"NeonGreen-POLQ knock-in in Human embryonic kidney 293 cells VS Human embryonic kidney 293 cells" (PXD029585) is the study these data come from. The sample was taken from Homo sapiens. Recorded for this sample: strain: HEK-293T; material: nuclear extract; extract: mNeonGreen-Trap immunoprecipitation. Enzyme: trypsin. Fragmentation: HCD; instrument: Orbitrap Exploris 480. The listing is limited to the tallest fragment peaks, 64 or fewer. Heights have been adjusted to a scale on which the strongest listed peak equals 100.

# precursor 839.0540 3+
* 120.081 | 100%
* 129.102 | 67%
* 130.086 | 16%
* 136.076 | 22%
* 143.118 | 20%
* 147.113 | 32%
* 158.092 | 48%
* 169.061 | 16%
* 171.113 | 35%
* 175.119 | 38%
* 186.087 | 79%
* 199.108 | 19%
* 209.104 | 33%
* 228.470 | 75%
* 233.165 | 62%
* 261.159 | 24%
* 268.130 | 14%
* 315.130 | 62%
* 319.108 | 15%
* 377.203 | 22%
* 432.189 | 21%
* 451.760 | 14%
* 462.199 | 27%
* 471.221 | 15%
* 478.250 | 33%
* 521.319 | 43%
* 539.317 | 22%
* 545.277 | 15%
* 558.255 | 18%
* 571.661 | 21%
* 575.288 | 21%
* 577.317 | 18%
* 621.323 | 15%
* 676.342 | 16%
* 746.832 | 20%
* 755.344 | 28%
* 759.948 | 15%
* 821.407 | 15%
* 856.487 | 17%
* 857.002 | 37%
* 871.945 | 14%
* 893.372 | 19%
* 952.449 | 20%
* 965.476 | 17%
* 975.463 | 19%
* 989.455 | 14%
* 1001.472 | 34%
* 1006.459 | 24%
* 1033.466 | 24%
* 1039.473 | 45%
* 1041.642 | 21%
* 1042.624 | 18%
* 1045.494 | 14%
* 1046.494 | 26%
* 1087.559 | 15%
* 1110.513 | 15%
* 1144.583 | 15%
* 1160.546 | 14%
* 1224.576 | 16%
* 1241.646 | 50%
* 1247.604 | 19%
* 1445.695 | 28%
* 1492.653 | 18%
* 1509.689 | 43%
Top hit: NAEFLTCNIPTSNASNNM[+15.9949]VTTEK
Assignment confidence: 0.99
PTMs: oxidation on M18 | Molecular formula: C103H167N29O40S2 | Calculated monoisotopic mass: 2514.1367 Da | Precursor mass error: +1.4 ppm | Matched intensity: 60% | Bonds covered: 15 of 22 | Protein: Double-stranded RNA-specific adenosine deaminase (ADAR, P55265) | Residues whose order the peaks leave open: N1-A2, C7-N8, P10-S12, N16-M18, T21-E22
Fragment annotation: 147.113 y1; 377.203 y3; 478.250 y4; 577.317 y5; 952.449 y8; 1039.473 y9; 1110.513 y10; 1224.576 y11; 1509.689 y14; 755.344 y14++; 186.087 b2; 315.130 b3; 462.199 b4; 575.288 b5; 676.342 b6; 893.372 b8; 1006.459 b9; 129.102 y1-H2O; 130.086 y1-NH3; 1445.695 y14-CH4SO; 1492.653 y14-NH3; 746.832 y14-NH3++; 169.061 b2-NH3; 558.255 b5-NH3; 989.455 b9-NH3; 158.092 a2; 171.113 int. PT-CO; 199.108 int. PT; 233.165 int. FL-CO; 261.159 int. FL; 319.108 int. TCN; 432.189 int. LTCN; 471.221 int. PTSNA; 120.081 F immonium